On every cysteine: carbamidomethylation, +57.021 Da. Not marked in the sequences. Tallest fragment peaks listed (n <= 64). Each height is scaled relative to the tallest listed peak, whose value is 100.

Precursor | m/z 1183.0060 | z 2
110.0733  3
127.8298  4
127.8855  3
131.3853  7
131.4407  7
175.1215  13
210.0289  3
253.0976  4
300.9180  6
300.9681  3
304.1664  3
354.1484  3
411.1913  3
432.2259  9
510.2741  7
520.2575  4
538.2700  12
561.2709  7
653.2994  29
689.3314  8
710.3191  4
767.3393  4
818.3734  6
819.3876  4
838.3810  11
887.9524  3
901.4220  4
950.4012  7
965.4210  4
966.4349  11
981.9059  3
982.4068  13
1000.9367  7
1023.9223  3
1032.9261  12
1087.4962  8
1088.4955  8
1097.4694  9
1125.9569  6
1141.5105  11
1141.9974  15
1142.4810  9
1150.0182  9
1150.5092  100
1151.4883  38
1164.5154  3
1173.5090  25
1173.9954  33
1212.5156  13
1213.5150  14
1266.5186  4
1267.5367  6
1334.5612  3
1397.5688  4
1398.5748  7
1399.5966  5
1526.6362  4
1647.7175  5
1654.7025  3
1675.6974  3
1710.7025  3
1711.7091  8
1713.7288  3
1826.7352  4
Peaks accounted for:
- 175.12: y1
- 304.17: y2
- 432.23: y3
- 561.27: y4
- 689.33: y5
- 538.27: b5
- 653.30: b6
- 710.32: b7
- 767.34: b8
- 838.38: b9
- 966.43: b10
- 520.26: b5-H2O
- 1164.52: b12-CH4SO
- 1397.57: b13-NH3
- 510.27: a5
- 1174.00: precursor-H2O^2+
- 354.15: internal-THD
- 110.07: imm(H)
Rank 1: IGETHDGGAQM(+15.99)DWM(+15.99)DQEQER (confidence 0.75) or IGETHDGGAQMDW(+15.99)M(+15.99)DQEQER (confidence 0.10)
The fragments leave the site open.
Protein: Elongation factor G (fusA, A0AAW9K0V5)
Position in protein: 41-60

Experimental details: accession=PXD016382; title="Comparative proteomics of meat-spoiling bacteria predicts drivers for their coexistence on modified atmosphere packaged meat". Proteins were subjected to digestion with trypsin. The instrument was Q Exactive HF-X, and the fragmentation method was HCD.